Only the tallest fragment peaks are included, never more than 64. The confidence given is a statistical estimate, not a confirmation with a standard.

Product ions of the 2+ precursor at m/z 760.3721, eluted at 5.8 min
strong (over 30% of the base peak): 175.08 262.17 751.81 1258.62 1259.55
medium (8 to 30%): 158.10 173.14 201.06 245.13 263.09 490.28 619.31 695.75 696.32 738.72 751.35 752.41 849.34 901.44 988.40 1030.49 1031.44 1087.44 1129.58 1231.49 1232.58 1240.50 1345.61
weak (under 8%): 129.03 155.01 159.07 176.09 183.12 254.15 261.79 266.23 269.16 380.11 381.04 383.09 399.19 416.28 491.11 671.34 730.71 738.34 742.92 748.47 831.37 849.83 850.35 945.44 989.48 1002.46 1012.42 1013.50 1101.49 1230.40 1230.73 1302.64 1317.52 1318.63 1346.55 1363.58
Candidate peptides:
1. EAAGSVRTEEVESR	confident
Modified residues: none | Precursor mass error: +1.5 ppm | Intensity explained: 72% | Cleavages seen: 10 of 13 | From protein: G patch domain-containing protein 4 (GPATCH4, Q5T3I0) | Residues: 314-327 | Organism: Homo sapiens | Precursor neutral mass: 1518.730 Da
Peaks accounted for: 158.10 y1-NH3, 173.14 a2, 175.08 y1, 183.12 b2-H2O, 201.06 b2, 245.13 y2-NH3, 254.15 b3-H2O, 262.17 y2, 399.19 b5-NH3, 416.28 b5, 490.28 y4, 491.11 y4 M+1, 619.31 y5, 671.34 b7, 696.32 y13++, 748.47 y6, 751.81 prec-H2O++, 831.37 y7-H2O, 849.34 y7, 901.44 b9, 988.40 y8-NH3, 989.48 y8-NH3 M+1, 1002.46 a10, 1012.42 b10-H2O, 1013.50 b10-NH3, 1030.49 b10, 1031.44 b10 M+1, 1101.49 a11, 1129.58 b11, 1240.50 b12-H2O, 1258.62 b12, 1259.55 b12 M+1, 1302.64 y12-NH3, 1345.61 b13, 1346.55 b13 M+1

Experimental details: Sample from Homo sapiens. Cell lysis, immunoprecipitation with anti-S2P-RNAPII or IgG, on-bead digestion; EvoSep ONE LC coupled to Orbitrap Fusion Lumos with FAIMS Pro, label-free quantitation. The sample: strain: U2OS; material: cell lysate immunoprecipitate; treatment: untreated control; antibody: control IgG; extract: immunoprecipitation, on-bead digestion. For digestion, trypsin was used. Run on Orbitrap Fusion Lumos, fragmented with HCD. The fragment scans are low resolution (about ±0.5 m/z).